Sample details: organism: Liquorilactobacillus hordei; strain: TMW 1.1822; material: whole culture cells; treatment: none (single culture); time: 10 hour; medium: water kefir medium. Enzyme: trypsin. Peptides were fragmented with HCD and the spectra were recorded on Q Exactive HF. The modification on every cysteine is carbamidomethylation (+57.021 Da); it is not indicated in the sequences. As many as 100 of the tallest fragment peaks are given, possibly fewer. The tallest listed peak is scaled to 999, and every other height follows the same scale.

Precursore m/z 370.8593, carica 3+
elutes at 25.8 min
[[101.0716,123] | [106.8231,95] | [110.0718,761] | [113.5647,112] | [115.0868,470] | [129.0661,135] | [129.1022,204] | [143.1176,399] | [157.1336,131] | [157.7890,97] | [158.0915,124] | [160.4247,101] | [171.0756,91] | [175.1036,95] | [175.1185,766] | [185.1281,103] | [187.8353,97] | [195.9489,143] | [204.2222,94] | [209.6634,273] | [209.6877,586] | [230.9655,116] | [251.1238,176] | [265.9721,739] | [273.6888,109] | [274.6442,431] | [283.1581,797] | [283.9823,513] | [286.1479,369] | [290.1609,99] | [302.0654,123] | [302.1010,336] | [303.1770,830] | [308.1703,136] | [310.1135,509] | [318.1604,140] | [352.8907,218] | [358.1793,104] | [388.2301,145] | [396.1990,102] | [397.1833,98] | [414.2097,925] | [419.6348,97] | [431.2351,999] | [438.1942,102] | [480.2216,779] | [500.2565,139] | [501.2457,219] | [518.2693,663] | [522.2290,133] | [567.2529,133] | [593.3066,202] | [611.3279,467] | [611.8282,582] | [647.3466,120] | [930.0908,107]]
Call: GIHGDLSQQR
Confidence: 99%
Could also be: none close
Modifications: none
Molecular formula: C45H75N17O16
Calculated mass: 1109.5578 Da
Mass error: -1.5 ppm
Cleavages seen: 6 of 9
Neutral mass: 1109.556 Da
Annotated peaks:
Imm-Q: 101.0716
Imm-H: 110.0718
a2: 143.1176
y1-17: 158.0915
y1: 175.1185
y4-17^2: 251.1238
y2-17: 286.1479
b3-18: 290.1609
y2: 303.1770
b3: 308.1703
HGD internal: 310.1135
y3-17: 414.2097
y3: 431.2351
b5: 480.2216
y4-18: 500.2565
y4-17: 501.2457
y4: 518.2693
b6: 593.3066